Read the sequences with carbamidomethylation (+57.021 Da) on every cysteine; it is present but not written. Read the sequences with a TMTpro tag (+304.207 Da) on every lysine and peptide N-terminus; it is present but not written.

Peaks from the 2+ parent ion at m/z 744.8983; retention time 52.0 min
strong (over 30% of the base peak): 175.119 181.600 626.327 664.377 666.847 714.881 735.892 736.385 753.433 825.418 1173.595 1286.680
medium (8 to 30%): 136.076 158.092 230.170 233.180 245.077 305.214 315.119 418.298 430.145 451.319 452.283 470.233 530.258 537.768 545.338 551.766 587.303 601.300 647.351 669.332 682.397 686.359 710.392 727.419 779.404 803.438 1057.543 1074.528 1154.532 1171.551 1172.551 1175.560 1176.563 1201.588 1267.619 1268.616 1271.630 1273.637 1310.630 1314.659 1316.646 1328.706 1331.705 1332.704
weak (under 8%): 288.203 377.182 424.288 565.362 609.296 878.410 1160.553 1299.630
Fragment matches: no ion series assigned
Hits: none found

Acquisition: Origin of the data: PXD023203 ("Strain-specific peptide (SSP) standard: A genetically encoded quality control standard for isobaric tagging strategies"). The sample analysed here came from Mus musculus. Sample conditions: material: liver; mixed channels: liver from 8 mouse strains (129S1/SvImJ, A/J, C57BL/6J, CAST/EiJ, NOD/ShiLtJ, NZO/HlLtJ, PWK/PhJ, WSB/EiJ). enzyme=trypsin. Recorded with HCD fragmentation (instrument: Orbitrap Eclipse).